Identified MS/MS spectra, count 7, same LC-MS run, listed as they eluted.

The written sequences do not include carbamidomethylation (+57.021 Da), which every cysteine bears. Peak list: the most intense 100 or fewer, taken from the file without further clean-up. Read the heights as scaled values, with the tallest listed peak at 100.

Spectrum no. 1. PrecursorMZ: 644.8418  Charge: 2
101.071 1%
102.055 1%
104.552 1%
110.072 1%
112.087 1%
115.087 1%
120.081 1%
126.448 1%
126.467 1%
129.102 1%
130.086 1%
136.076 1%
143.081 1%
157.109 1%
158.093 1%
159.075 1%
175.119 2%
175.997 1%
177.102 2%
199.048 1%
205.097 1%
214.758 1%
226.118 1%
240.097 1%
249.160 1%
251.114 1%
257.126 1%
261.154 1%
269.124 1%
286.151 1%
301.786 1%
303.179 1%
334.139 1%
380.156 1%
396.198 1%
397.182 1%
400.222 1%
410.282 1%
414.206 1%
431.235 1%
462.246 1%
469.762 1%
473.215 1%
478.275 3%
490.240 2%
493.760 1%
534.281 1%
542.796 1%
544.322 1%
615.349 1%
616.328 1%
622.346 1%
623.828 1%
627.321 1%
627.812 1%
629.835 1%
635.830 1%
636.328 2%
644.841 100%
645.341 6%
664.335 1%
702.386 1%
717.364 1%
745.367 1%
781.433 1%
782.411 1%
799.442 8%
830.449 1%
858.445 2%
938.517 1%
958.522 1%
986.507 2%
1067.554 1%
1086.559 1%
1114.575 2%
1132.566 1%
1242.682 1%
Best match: GFERPSAIQQR
Match confidence: 0.99
Alternative assignments: none in contention
PTMs: none
What each peak is:
101.071  Q immonium
102.055  E immonium
112.087  R-NH3 immonium
120.081  F immonium
157.109  y1-H2O
158.093  y1-NH3
159.075  internal SA
175.119  y1
177.102  a2
205.097  b2
257.126  internal QQ
286.151  y2-NH3
303.179  y2
334.139  b3
400.222  y7 2+
414.206  y3-NH3
431.235  y3
462.246  a4
469.762  y8-NH3 2+
473.215  b4-NH3
478.275  y8 2+
490.240  b4
493.760  b9 2+
534.281  y9-NH3 2+
542.796  y9 2+
544.322  y4
616.328  y10 2+
635.830  precursor-H2O 2+
636.328  precursor-NH3 2+
644.841  precursor 2+
645.341  precursor 2+ iso1
702.386  y6
717.364  a7
745.367  b7
781.433  y7-H2O
782.411  y7-NH3
799.442  y7
830.449  a8
858.445  b8
938.517  y8-NH3
986.507  b9
1067.554  y9-NH3
1114.575  b10

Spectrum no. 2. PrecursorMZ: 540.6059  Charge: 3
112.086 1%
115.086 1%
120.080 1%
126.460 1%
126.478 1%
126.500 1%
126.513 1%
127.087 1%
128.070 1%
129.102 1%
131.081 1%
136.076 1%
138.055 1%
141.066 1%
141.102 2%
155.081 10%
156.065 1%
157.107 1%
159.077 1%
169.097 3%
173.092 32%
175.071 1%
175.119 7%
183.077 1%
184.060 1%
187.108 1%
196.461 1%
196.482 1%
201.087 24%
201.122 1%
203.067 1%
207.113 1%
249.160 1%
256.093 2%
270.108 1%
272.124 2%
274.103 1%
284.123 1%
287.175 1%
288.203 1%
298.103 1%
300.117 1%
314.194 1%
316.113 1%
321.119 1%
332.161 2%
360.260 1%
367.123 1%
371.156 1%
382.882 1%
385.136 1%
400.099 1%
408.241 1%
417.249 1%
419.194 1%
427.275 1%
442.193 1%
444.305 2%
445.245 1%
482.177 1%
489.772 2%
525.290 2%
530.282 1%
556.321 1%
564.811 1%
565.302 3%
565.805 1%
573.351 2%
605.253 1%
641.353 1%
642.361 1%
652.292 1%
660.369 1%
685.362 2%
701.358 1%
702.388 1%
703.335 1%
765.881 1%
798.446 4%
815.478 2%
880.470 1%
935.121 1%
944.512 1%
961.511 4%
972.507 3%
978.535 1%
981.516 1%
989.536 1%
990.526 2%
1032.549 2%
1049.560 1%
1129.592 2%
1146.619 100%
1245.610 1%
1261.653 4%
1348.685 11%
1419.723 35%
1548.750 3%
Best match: AEASDPAYLEEIRR
Match confidence: 0.99
Alternative assignments: none in contention
PTMs: none
What each peak is:
112.086  R-NH3 immonium
131.081  internal AS-CO
136.076  Y immonium
141.066  internal AS-H2O
141.102  internal PA-CO
157.107  y1-H2O
159.077  internal AS
169.097  internal PA
173.092  a2
175.071  internal SD-CO
175.119  y1
183.077  b2-H2O
201.087  b2
203.067  internal SD
256.093  internal ASD-H2O
272.124  b3
274.103  internal ASD
284.123  internal DPA
287.175  y4 2+
300.117  internal SDP
314.194  y2-NH3
332.161  internal PAY
371.156  internal ASDP
408.241  y6 2+
427.275  y3-NH3
444.305  y3
445.245  internal PAYL
489.772  y7 2+
525.290  y8 2+
556.321  y4-NH3
564.811  y9-H2O 2+
565.302  y9-NH3 2+
565.805  y9-NH3 2+ iso1
573.351  y4
685.362  y5-NH3
701.358  y12-H2O 2+
702.388  y5
765.881  y13-H2O 2+
798.446  y6-NH3
815.478  y6
961.511  y7-NH3
978.535  y7
1032.549  y8-NH3
1129.592  y9-NH3
1146.619  y9
1261.653  y10
1348.685  y11
1419.723  y12

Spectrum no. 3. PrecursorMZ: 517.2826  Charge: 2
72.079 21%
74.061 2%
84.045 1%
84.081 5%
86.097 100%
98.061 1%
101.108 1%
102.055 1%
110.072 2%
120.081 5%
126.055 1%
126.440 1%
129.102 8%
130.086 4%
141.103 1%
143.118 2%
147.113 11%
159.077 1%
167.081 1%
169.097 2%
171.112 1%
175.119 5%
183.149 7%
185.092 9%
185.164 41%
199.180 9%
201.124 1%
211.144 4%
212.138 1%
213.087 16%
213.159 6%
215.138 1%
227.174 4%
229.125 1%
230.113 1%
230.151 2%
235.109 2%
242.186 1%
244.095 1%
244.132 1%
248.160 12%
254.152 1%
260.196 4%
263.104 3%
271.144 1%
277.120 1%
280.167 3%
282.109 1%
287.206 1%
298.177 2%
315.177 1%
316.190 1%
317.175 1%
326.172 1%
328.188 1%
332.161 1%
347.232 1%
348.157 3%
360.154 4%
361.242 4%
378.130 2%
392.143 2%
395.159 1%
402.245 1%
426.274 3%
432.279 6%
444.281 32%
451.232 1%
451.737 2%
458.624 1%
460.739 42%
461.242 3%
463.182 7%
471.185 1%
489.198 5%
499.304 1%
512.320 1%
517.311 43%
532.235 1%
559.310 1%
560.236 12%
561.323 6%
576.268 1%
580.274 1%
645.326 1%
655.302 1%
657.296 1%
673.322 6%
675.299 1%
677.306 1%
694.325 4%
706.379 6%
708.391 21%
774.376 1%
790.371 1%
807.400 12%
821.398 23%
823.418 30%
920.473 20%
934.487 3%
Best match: IPDFEAITK
Match confidence: 0.99
Alternative assignments: none in contention
PTMs: none
What each peak is:
74.061  T immonium
84.045  E-H2O immonium
84.081  K-NH3 immonium
86.097  L/I immonium
101.108  K immonium
102.055  E immonium
120.081  F immonium
129.102  y1-H2O
130.086  y1-NH3
147.113  y1
183.149  a2
185.092  internal PD-CO
211.144  b2
213.087  internal PD
215.138  internal IT
230.151  y2-H2O
235.109  internal DF-CO
248.160  y2
263.104  internal DF
277.120  internal FE
298.177  a3
326.172  b3
348.157  internal FEA
360.154  internal PDF
361.242  y3
392.143  internal DFE
432.279  y4
451.737  y8-H2O 2+
460.739  y8 2+
461.242  internal FEAI
463.182  internal DFEA
489.198  internal PDFE
560.236  internal PDFEA
561.323  y5
645.326  a6
655.302  b6-H2O
673.322  b6
708.391  y6
823.418  y7
920.473  y8

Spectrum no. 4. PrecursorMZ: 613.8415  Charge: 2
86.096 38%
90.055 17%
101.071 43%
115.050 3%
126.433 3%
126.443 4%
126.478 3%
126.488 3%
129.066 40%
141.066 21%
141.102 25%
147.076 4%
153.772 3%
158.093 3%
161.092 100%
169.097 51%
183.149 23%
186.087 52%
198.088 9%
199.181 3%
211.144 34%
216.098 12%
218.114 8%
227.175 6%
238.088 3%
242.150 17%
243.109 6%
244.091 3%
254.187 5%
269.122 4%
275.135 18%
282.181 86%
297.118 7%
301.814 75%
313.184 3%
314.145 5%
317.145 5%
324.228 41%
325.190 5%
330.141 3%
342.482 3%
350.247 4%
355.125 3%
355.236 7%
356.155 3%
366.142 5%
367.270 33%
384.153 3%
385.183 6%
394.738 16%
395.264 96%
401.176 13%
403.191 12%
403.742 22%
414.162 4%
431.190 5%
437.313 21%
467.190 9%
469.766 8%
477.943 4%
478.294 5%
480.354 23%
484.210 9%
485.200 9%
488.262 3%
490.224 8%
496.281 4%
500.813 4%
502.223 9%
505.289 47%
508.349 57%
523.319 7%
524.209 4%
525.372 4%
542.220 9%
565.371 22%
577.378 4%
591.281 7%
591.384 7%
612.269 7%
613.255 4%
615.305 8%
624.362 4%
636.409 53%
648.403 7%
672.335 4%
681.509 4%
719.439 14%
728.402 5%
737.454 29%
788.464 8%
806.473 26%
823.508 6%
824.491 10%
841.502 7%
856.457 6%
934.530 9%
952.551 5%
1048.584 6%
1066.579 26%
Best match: APIILQTSQGGAA
Match confidence: 0.99
Alternative assignments: none in contention
PTMs: none
What each peak is:
86.096  L/I immonium
90.055  y1
101.071  Q immonium
115.050  internal GG
129.066  internal GA
141.102  a2
158.093  internal QG-CO
161.092  y2
169.097  b2
183.149  internal PI-CO
186.087  internal QG
198.088  internal SQ-H2O
199.181  internal II-CO
211.144  internal PI
216.098  internal SQ
218.114  y3
227.175  internal II
242.150  internal LQ
243.109  internal QGG
254.187  a3
275.135  y4
282.181  b3
314.145  internal QGGA
317.145  internal QTS
324.228  internal PII
330.141  internal SQGG
355.236  internal ILQ
367.270  a4
395.264  b4
403.191  y5
437.313  internal PIIL
480.354  a5
490.224  y6
508.349  b5
565.371  internal PIILQ
591.281  y7
636.409  b6
719.439  b7-H2O
737.454  b7
806.473  b8-H2O
824.491  b8
934.530  b9-H2O
952.551  b9
1048.584  b11-H2O
1066.579  b11

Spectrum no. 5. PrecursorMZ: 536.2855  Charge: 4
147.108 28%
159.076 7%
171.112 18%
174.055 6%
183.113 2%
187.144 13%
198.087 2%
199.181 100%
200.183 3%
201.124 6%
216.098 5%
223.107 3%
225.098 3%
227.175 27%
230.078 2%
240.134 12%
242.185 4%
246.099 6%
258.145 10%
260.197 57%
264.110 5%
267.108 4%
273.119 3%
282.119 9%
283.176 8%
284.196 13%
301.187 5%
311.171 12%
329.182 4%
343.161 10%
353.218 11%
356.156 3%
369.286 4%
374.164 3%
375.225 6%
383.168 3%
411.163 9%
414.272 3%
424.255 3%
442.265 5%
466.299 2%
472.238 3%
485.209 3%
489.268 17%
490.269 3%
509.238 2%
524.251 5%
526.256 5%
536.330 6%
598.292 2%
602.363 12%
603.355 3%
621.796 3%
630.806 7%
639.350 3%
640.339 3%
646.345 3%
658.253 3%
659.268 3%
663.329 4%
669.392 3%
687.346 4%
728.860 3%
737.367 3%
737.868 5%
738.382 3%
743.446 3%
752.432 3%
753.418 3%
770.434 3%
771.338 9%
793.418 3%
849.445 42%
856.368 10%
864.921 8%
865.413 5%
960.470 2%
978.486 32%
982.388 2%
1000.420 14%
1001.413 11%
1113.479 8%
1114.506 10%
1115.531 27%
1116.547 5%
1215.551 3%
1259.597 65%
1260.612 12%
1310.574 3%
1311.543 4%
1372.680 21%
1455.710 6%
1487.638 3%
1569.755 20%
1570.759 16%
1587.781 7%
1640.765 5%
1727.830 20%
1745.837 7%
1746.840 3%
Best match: LIGLSANTLGSHEGW(kyn)INDIK
Match confidence: 0.85
Alternative assignments: none in contention
PTMs: oxidation to kynurenine on W15
What each peak is:
159.076  internal SA
171.112  internal IG
183.113  internal LS-H2O
198.087  internal NT-H2O
199.181  a2
200.183  a2 iso1
201.124  internal LS
216.098  internal NT
225.098  internal SH
227.175  b2
230.078  internal ND
240.134  internal GLS-H2O
242.185  y2-H2O
258.145  internal GLS
260.197  y2
264.110  internal GSH-H2O
267.108  internal HE
273.119  internal SAN
282.119  internal GSH
284.196  b3
311.171  internal NTL-H2O
329.182  internal NTL
343.161  internal IND
374.164  internal SANT
375.225  y3
411.163  internal GSHE
466.299  b5-H2O
472.238  y4-NH3
489.268  y4
490.269  y4 iso1
621.796  y11-NH3 2+
669.392  b7
728.860  y13-NH3 2+
737.367  y13 2+
752.432  b8-H2O
753.418  b8-NH3
770.434  b8
849.445  y7
864.921  y16-NH3 2+
960.470  y8-H2O
978.486  y8
1115.531  y9
1259.597  y11
1372.680  y12
1455.710  y13-H2O
1569.755  y14-H2O
1570.759  y14-H2O iso1
1587.781  y14
1727.830  y16-H2O
1745.837  y16
1746.840  y16 iso1

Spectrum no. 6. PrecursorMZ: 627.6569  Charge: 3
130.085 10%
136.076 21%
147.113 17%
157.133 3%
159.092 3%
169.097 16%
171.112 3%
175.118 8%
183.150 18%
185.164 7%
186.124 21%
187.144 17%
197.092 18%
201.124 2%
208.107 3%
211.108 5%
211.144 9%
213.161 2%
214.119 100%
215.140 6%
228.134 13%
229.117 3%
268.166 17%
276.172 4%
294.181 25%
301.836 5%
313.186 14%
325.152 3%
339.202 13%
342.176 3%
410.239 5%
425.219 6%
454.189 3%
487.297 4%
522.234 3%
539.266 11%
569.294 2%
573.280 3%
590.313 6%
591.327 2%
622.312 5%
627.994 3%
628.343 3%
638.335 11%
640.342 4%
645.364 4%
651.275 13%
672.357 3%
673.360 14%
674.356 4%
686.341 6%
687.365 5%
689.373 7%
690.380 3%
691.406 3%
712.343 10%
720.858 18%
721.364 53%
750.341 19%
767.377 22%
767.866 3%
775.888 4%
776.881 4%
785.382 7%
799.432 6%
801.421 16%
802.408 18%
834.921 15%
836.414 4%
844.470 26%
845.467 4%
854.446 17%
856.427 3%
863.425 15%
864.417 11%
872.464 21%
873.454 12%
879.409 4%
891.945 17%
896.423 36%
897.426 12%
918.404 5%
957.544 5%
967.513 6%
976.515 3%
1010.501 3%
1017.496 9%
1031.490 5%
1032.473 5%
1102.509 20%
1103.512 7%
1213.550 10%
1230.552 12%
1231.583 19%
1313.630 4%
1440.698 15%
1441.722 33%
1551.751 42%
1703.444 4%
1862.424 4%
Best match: VNVQPIQAIEEVNMFK with a sodium ion in place of a proton (+21.982 Da); the site is not settled
Match confidence: 0.90
Alternative assignments: none in contention
What each peak is:
130.085  y1-NH3
147.113  y1
186.124  a2
197.092  b2-NH3
214.119  b2
276.172  y2-H2O
294.181  y2
313.186  b3
339.202  internal QPI
342.176  internal NVQ
410.239  internal PIQA
425.219  y3
522.234  y4-NH3
539.266  y4
638.335  y5
712.343  y12-NH3 2+
720.858  y12 2+
750.341  y6-NH3
767.377  y6
775.888  y13-H2O 2+
918.404  y7
1031.490  y8
1102.509  y9
1103.512  y9 iso1
1213.550  y10-NH3
1440.698  y12
1551.751  y13-NH3

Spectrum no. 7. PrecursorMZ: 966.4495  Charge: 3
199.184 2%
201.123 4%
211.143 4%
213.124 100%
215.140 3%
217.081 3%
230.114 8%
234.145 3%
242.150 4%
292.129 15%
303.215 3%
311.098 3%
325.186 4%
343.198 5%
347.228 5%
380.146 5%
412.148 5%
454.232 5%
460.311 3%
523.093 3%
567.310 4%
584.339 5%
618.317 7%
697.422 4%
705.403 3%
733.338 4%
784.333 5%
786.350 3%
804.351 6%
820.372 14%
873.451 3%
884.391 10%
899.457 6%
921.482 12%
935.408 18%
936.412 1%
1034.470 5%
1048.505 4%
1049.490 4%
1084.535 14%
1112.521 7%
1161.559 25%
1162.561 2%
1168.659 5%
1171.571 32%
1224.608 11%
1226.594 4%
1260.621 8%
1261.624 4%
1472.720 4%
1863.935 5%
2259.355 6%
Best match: TDYQFSYIDEDFLVLIDSN(deam)GEEKR
Match confidence: 0.90
Alternative assignments: none in contention
PTMs: deamidation on N19
What each peak is:
217.081  b2
303.215  y2
380.146  b3
618.317  y5
733.338  y6
820.372  y7
935.408  y8
936.412  y8 iso1
1048.505  y9
1161.559  y10
1162.561  y10 iso1
1260.621  y11
1261.624  y11 iso1

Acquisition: The sample is from Sordaria macrospora. Recorded for this sample: strain: R19027 (wild type); genotype: wild type; genome: PRJNA391581; material: mycelium; time: 7 days; medium: BMM liquid medium; method: trypsin digestion, pH 8. The peptides come from proteins digested with trypsin.